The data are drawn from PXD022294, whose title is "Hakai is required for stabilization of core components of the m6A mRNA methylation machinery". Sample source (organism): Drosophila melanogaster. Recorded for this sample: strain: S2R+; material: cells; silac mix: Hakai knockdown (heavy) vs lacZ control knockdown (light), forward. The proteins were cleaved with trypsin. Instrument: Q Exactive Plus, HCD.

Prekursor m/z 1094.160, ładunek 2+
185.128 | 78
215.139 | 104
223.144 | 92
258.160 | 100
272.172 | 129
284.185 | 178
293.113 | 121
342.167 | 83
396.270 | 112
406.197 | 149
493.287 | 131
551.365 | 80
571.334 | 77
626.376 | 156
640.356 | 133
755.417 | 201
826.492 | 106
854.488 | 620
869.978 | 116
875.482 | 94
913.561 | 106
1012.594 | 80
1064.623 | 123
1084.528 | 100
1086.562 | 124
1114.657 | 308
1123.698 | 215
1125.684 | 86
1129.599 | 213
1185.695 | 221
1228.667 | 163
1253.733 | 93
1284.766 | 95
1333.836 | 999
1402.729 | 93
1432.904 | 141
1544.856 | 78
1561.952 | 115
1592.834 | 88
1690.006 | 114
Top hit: TLFK[Label:13C(6)15N(2)]QEVPIPAYLVAIAIGK[Label:13C(6)15N(2)]
P(correct): 90%
Also possible: none found
Chemical formula: C93[13C]12H171N19[15N]4O26
Explained intensity: 55%
Cleavages seen: 8 of 19
Measured neutral mass: 2186.305 Da
Order taken from the database: T1-L2, P8-I9, P10-I16, A17-K20
Fragment assignments:
185.128 | 78 (internal AI)
215.139 | 104 (b2)
223.144 | 92 (unknown)
258.160 | 100 (unknown)
272.172 | 129 (unknown)
284.185 | 178 (internal FK[Label:13C(6)15N(2)])
293.113 | 121 (unknown)
342.167 | 83 (unknown)
396.270 | 112 (y4)
406.197 | 149 (unknown)
493.287 | 131 (internal K[Label:13C(6)15N(2)]QEV)
551.365 | 80 (unknown)
571.334 | 77 (unknown)
626.376 | 156 (b5)
640.356 | 133 (unknown)
755.417 | 201 (b6)
826.492 | 106 (a7)
854.488 | 620 (b7)
869.978 | 116 (unknown)
875.482 | 94 (unknown)
913.561 | 106 (y17++)
1012.594 | 80 (unknown)
1064.623 | 123 (b9)
1084.528 | 100 (unknown)
1086.562 | 124 (unknown)
1114.657 | 308 (unknown)
1123.698 | 215 (y11)
1125.684 | 86 (unknown)
1129.599 | 213 (unknown)
1185.695 | 221 (unknown)
1228.667 | 163 (unknown)
1253.733 | 93 (unknown)
1284.766 | 95 (unknown)
1333.836 | 999 (y13)
1402.729 | 93 (unknown)
1432.904 | 141 (y14)
1544.856 | 78 (unknown)
1561.952 | 115 (y15)
1592.834 | 88 (unknown)
1690.006 | 114 (y16)